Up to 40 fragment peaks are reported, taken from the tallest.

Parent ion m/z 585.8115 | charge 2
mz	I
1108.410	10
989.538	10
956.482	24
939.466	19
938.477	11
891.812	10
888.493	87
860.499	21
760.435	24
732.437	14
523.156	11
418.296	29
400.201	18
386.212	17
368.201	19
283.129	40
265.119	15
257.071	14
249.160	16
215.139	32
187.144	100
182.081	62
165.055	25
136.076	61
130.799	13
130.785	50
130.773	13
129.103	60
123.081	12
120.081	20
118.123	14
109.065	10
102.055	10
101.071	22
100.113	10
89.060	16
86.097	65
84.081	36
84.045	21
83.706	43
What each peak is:
182.08,y1
283.13,y2
956.48,y7
215.14,b2
760.44,b6
888.49,b7
989.54,b8
265.12,y2-H2O
938.48,y7-H2O
187.14,a2
732.44,a6
860.50,a7
84.05,imm E-H2O
86.10,imm L/I
101.07,imm Q
102.06,imm E
120.08,imm F
136.08,imm Y
Ranking:
* TLLREFQTY, 99%
Theoretical neutral mass: 1169.6081 Da; Error: +0.3 ppm; Protein match: AP-3 complex subunit beta-1 (AP3B1, O00203); Order taken from the database: T1-L2, L3-F6

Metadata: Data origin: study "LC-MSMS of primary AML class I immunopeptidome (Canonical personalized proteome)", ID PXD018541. The sample was prepared from Homo sapiens. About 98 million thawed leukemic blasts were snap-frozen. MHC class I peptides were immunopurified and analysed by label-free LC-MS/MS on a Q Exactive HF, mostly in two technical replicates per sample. Undigested sample; no protease applied. Data acquired on Q Exactive HF.